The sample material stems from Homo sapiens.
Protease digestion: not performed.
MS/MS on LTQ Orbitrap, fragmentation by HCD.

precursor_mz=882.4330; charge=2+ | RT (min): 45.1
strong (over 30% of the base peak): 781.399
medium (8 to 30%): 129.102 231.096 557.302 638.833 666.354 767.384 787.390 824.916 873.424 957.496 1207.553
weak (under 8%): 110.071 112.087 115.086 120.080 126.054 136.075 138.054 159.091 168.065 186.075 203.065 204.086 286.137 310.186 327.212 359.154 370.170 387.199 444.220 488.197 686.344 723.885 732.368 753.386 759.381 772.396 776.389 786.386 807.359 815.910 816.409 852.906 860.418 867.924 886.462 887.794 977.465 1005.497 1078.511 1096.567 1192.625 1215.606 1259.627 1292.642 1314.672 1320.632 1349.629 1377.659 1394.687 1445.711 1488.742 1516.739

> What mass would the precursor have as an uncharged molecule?
Mass (neutral) 1762.851 Da, computed as (m/z − 1.00728) × 2.

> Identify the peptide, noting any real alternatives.
1) SDVGEYRAVTELGRPD (99%)

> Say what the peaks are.
781.40 = y14^2+, 767.38 = b14^2+, 231.10 = y2, 638.83 = y11^2+, 557.30 = y5, 1207.55 = b11, 957.50 = y9, 787.39 = y7, 873.42 = parent-H2O^2+, 1516.74 = b14-NH3, 136.08 = immonium Y, 886.46 = y8, 1096.57 = y10-NH3, 444.22 = y4, 807.36 = b7, 772.40 = y14-H2O^2+, 1320.63 = b12, 1259.63 = y11-NH3, 1377.66 = b13, 816.41 = b15^2+ isotope, 203.07 = b2, 488.20 = b5, 977.47 = b9, 815.91 = b15^2+, 112.09 = immonium R-NH3, 686.34 = y6, 370.17 = y3-NH3, 1292.64 = a12, 1078.51 = b10, 359.15 = b4, 327.21 = RAV internal, 286.14 = VGE internal, 387.20 = y3